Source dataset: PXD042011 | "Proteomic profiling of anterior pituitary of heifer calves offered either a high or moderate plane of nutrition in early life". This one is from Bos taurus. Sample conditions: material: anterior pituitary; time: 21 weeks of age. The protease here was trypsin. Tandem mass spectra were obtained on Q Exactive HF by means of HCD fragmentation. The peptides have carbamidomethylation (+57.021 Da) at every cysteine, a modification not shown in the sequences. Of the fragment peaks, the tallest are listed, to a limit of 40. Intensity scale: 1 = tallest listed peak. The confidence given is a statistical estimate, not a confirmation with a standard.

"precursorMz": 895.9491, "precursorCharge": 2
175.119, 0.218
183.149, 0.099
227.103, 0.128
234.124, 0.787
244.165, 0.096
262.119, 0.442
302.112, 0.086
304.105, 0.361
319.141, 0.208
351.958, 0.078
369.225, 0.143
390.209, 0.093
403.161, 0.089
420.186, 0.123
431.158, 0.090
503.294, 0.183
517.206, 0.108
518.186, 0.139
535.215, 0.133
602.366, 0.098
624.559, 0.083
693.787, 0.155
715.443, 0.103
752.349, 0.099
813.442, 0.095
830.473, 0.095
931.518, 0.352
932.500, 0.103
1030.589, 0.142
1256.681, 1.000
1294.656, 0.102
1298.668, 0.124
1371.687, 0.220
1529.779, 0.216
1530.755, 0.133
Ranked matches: {"NFGTDPEVTDLVLNTR": "99%"}
Modifications: none | Calculated monoisotopic mass: 1789.8846 Da | Precursor mass error: -0.6 ppm | Share of listed intensity explained: 72% | Backbone bonds with an ion: 12 of 15 | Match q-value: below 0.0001 | From protein: Carboxypeptidase D (CPD, E1BLR9) | Residues: 583-598 | Organism: Bos taurus | Stretches of unproven order: N1-F2, P6-E7, N14-T15
Peak identities: 175.12 -> y(1), 390.21 -> y(3), 503.29 -> y(4), 602.37 -> y(5), 715.44 -> y(6), 830.47 -> y(7), 931.52 -> y(8), 1030.59 -> y(9), 1256.68 -> y(11), 1529.78 -> y(14), 262.12 -> b(2), 319.14 -> b(3), 420.19 -> b(4), 535.22 -> b(5), 813.44 -> y(7)-17, 302.11 -> b(3)-17, 403.16 -> b(4)-17, 517.21 -> b(5)-18, 518.19 -> b(5)-17, 234.12 -> a(2), 227.10 -> PE internal